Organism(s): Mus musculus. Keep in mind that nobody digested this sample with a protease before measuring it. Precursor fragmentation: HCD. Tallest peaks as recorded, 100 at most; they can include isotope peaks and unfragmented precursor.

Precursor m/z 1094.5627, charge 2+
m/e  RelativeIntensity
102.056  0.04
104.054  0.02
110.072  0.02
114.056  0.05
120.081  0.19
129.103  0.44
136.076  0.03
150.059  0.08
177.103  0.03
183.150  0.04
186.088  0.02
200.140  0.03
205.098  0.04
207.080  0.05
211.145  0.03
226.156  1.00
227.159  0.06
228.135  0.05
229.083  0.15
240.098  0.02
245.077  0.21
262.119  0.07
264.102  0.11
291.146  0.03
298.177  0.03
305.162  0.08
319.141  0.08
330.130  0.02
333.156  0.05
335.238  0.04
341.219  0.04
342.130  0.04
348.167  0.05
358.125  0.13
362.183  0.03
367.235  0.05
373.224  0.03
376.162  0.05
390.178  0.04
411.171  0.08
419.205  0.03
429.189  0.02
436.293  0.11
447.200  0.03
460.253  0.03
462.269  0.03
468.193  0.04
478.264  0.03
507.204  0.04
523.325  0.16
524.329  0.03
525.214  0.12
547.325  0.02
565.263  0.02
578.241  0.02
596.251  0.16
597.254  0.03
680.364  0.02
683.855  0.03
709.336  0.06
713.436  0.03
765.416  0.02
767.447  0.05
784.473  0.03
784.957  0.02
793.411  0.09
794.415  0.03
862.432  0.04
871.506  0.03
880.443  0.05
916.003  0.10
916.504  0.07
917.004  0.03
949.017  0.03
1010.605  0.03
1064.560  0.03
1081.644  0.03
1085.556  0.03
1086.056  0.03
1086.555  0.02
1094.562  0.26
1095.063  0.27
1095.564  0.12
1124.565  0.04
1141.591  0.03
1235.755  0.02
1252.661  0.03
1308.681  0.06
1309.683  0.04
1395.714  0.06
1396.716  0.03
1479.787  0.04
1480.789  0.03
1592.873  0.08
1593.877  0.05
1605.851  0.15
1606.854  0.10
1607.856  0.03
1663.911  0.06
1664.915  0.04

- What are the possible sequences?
  [Acetyl]-ADEPKPISPFKNLLAGGFGGM, probability 0.99

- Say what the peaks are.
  [(102.056, "imm E"), (104.054, "imm M"), (114.056, "b1"), (120.081, "imm F"), (150.059, "y1"), (186.088, "AGG internal"), (207.080, "y2"), (229.083, "b2"), (262.119, "GGF internal"), (264.102, "y3"), (298.177, "PIS internal"), (319.141, "GGFG internal"), (330.130, "a3"), (333.156, "AGGF internal"), (341.219, "NLL internal"), (342.130, "DEP internal"), (358.125, "b3"), (373.224, "PFK internal"), (411.171, "y4"), (436.293, "PKPI internal"), (460.253, "SPFK internal"), (468.193, "y5"), (523.325, "PKPIS internal"), (524.329, "PKPIS internal isotope"), (525.214, "y6"), (565.263, "b5-H2O"), (596.251, "y7"), (597.254, "y7 isotope"), (683.855, "b12++"), (709.336, "y8"), (713.436, "PFKNLL internal"), (765.416, "a7"), (793.411, "b7"), (794.415, "b7 isotope"), (862.432, "b8-H2O"), (880.443, "b8"), (916.003, "y18++"), (916.504, "y18++ isotope"), (917.004, "y18++ 2nd isotope"), (1064.560, "y11"), (1085.556, "precursor-H2O++"), (1086.056, "precursor-H2O++ isotope"), (1086.555, "precursor-H2O++ 2nd isotope"), (1094.562, "precursor++"), (1095.063, "precursor++ isotope"), (1095.564, "precursor++ 2nd isotope"), (1124.565, "b10"), (1252.661, "b11"), (1308.681, "y13"), (1309.683, "y13 isotope"), (1395.714, "y14"), (1396.716, "y14 isotope"), (1479.787, "b13"), (1480.789, "b13 isotope"), (1592.873, "b14"), (1593.877, "b14 isotope"), (1605.851, "y16"), (1606.854, "y16 isotope"), (1607.856, "y16 2nd isotope"), (1663.911, "b15"), (1664.915, "b15 isotope")]

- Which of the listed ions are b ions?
  b1, b2, b3, b7, b8, b10, b11, b12, b13, b14 and b15.

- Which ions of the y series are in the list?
  y1, y2, y3, y4, y5, y6, y7, y8, y11, y13, y14, y16 and y18.

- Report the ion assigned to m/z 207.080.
  The peak at m/z 207.080 belongs to y2, i.e. the last 2 residues (GM), charge 1+.

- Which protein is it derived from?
  Mitochondrial carnitine/acylcarnitine carrier protein (Slc25a20, Q9Z2Z6), residues 2 to 22.